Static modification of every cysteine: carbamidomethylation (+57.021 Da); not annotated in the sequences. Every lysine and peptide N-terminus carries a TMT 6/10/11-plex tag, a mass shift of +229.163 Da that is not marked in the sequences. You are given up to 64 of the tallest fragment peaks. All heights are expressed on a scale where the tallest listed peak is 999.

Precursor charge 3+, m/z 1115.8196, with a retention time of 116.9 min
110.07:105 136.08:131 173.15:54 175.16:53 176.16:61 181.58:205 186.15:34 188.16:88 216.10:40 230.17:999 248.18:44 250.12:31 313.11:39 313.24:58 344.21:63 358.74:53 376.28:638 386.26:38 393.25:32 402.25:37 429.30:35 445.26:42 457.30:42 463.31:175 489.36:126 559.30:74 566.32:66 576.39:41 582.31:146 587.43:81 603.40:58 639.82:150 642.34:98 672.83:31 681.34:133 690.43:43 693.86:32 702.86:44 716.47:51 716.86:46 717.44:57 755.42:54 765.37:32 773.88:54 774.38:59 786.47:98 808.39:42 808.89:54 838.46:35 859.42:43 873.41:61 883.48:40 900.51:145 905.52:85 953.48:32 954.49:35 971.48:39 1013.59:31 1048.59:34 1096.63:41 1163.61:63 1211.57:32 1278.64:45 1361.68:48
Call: KESMNDDT[Phospho]ANS[Phospho]EIT[Phospho]LNS[Phospho]NNIK (99%)
PTMs: phosphorylation on T8, phosphorylation on S11, phosphorylation on T14 and phosphorylation on S17
Chemical formula: C117[13C]12H220N31[15N]3O58P4S
Error: +2.2 ppm
Cleavages seen: 10 of 20
Source protein: START domain-containing protein (PF3D7_0911100, Q8I341)
Protein's organism: Plasmodium falciparum
Measured neutral mass: 3344.437 Da
Residues the ladder does not order: M4-N5, T8-S17
Marked peaks: tag ion (230.17); b2++ (358.74); y1 (376.28); b3-H2O++ (393.25); b3++ (402.25); y2 (489.36); b6++ (582.31); b1 (587.43); y3 (603.40); b7++ (639.82); b8-H3PO4++ (681.34); b2 (716.47); b9-H3PO4++ (716.86); y4 (717.44); b10-H3PO4++ (773.88); b10-H3PO4++ 13C (774.38); y6-H3PO4 (900.51); y7-H3PO4 (1013.59); b5 (1048.59); b6 (1163.61); b7 (1278.64); b8-H3PO4 (1361.68)

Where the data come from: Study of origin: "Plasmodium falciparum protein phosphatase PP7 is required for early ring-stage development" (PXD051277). The biological material was derived from Plasmodium falciparum 3D7. Proteolytic enzyme: trypsin. Run on Orbitrap Eclipse, fragmented with HCD.